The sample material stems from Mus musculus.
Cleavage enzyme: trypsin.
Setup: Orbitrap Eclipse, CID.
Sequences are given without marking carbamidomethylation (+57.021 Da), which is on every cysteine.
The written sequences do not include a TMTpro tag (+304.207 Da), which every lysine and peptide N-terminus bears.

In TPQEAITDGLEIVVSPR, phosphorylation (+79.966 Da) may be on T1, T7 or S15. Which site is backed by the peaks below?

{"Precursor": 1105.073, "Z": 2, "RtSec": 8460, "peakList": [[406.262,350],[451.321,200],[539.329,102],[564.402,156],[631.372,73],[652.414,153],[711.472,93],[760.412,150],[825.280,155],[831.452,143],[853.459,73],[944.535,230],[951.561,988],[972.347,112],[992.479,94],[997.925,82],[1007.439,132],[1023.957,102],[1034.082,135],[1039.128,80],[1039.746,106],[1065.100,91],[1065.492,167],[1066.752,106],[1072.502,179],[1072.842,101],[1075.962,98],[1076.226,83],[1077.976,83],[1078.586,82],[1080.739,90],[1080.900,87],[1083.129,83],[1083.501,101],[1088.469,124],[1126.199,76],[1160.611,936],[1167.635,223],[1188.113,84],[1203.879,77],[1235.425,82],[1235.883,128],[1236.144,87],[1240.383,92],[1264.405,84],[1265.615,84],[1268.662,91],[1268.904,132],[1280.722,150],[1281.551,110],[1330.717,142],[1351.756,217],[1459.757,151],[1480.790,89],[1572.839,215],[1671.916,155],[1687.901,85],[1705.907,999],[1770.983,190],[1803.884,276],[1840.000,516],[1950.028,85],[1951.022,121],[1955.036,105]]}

b8 at 1160.611, b12 at 1572.839 and b14 at 1770.983: consistent with S15, not with T7. b1 at 406.262, b8 at 1160.611 and y16 at 1803.884 will fit S15 but will not fit T1. The modified site is S15, giving TPQEAITDGLEIVVS[Phospho]PR.

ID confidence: confident, 99%
Ions assigned:
406.262 → b1
539.329 → y5-H3PO4
631.372 → b3
652.414 → y6-H3PO4
760.412 → b4
831.452 → b5
853.459 → y16-H3PO4 2+
944.535 → b6
951.561 → y9-H3PO4
1160.611 → b8
1167.635 → y11-H3PO4
1265.615 → y11
1280.722 → y12-H3PO4
1330.717 → b10
1351.756 → y13-H3PO4
1459.757 → b11
1480.790 → y14-H3PO4
1572.839 → b12
1671.916 → b13
1705.907 → y16-H3PO4
1770.983 → b14
1803.884 → y16
1840.000 → b15-H3PO4